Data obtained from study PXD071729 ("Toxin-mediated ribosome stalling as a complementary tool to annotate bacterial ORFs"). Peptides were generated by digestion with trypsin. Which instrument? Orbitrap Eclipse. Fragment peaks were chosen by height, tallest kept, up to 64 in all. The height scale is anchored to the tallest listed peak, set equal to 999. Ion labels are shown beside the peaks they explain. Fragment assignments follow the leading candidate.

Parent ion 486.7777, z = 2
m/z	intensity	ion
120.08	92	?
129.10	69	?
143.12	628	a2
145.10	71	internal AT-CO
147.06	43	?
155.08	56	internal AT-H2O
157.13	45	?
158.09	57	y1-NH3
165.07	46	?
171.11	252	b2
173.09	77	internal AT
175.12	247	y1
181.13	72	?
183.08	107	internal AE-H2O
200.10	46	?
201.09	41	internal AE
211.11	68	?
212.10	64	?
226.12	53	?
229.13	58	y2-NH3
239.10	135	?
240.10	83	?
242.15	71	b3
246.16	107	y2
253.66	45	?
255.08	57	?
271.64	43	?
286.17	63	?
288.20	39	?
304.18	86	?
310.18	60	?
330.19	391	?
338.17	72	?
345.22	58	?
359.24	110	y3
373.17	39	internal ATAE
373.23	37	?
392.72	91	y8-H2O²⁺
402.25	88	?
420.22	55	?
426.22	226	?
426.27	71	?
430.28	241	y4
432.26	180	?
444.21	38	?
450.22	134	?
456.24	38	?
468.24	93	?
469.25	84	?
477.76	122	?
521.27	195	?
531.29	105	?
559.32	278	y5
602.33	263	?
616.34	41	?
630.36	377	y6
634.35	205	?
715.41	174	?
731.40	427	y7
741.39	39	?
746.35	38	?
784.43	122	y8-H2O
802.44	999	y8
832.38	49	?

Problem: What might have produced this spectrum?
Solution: {"AVATAEAIAR": "very high, 99%"}

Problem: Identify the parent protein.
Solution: Uncharacterized protein Rv1488 (Rv1488, P9WPR9), residues 357 to 366.